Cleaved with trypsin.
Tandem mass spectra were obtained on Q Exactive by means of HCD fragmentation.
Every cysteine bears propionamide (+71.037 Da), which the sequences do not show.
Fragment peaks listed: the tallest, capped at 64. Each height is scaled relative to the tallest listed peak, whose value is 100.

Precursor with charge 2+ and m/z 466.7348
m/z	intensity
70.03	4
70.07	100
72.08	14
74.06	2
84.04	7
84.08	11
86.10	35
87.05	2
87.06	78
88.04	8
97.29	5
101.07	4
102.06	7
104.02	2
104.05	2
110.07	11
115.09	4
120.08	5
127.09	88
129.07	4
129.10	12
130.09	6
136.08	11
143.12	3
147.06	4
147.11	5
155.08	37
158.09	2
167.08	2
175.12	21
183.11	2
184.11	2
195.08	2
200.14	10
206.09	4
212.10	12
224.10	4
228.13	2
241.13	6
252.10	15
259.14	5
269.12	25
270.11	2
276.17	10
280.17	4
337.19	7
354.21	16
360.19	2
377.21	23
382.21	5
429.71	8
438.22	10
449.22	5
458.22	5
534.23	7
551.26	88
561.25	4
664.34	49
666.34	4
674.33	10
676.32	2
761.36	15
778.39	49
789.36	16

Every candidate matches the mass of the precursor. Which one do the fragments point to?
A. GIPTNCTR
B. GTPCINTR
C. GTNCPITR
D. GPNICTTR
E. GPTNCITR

Answer: D
Matched b and y ions: 3 for A, 3 for B, 3 for C, 10 for D and 5 for E.

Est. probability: 99%
Ions assigned: imm. P at 70.07; imm. T at 74.06; imm. L/I at 86.10; imm. N at 87.06; a2 at 127.09; b2 at 155.08; y1-17 at 158.09; y1 at 175.12; int PN-28 at 184.11; int NI-28 at 200.14; int PN at 212.10; int NI at 228.13; a3 at 241.13; b3-17 at 252.10; y2-17 at 259.14; b3 at 269.12; y2 at 276.17; a4 at 354.21; y3-17 at 360.19; y3 at 377.21; b4 at 382.21; y7-17^2+ at 429.71; y7^2+ at 438.22; prec-17^2+ at 458.22; y4-17 at 534.23; y4 at 551.26; y5 at 664.34; y6-17 at 761.36; y6 at 778.39